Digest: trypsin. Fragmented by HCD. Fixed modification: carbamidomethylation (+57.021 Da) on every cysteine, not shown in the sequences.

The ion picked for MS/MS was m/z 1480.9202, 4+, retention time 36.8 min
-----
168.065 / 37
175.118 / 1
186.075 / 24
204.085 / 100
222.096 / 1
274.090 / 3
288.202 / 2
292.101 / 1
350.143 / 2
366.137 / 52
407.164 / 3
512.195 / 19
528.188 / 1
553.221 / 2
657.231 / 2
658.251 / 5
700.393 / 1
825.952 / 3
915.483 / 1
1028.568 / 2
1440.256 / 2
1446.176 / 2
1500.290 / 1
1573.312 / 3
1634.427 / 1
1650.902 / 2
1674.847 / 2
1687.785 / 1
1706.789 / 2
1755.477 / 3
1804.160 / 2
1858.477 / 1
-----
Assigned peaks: 175.118 -> y1 +R, 288.202 -> y2 +L, 700.393 -> y6, 915.483 -> y8 +TN, 1028.568 -> y9 +L, 1650.902 -> y15, 825.952 -> y15^2, 168.065 -> oxonium HexNAc-2H2O, 186.075 -> oxonium HexNAc-H2O, 204.085 -> oxonium HexNAc, 274.090 -> oxonium NeuAc-H2O, 292.101 -> oxonium NeuAc, 366.137 -> oxonium HexHexNAc, 512.195 -> oxonium HexHexNAcFuc, 528.188 -> oxonium Hex2HexNAc, 657.231 -> oxonium HexHexNAcNeuAc, 1500.290 -> Y1^2, 1573.312 -> Y1+Fuc^2, 1674.847 -> Y2+Fuc^2
First choice: RSNYTPITNVPPEVTVLTNSPVELR carrying about 3123 Da of N-glycan of unsettled composition, taking the precursor as the M+1 isotope peak (0.90)
Neutral mass: 5919.652 Da